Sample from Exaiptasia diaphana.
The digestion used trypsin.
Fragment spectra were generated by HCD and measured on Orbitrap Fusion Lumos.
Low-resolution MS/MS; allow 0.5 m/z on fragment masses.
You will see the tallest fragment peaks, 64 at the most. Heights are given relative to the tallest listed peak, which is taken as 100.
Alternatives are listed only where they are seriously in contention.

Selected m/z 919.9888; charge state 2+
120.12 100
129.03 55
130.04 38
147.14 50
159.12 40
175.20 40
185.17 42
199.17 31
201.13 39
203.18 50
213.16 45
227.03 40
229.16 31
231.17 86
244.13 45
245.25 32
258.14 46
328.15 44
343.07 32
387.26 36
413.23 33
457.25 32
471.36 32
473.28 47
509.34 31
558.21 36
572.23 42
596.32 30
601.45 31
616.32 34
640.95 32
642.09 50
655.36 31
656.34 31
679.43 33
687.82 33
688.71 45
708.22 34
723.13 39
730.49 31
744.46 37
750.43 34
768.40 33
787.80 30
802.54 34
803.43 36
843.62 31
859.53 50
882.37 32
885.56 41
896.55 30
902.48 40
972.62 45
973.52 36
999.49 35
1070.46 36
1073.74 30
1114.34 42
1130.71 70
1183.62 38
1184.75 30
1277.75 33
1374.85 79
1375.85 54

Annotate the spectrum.
mz,ion
175.20,y(1)
387.26,y(3)
601.45,y(5)
730.49,y(6)
859.53,y(7)
972.62,y(8)
1073.74,y(9)
1130.71,y(10)
1277.75,y(11)
1374.85,y(12)
231.17,b(2)
213.16,b(2)-H2O
203.18,a(2)
120.12,imm F
1375.85,y(12) isotope

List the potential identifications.
VMFSPFGTIEELTVLR
Confidence: near certain

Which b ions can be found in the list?
b2.

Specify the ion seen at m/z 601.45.
The annotation at m/z 601.45 is y(5), which stands for the last 5 residues (LTVLR), charge 1+.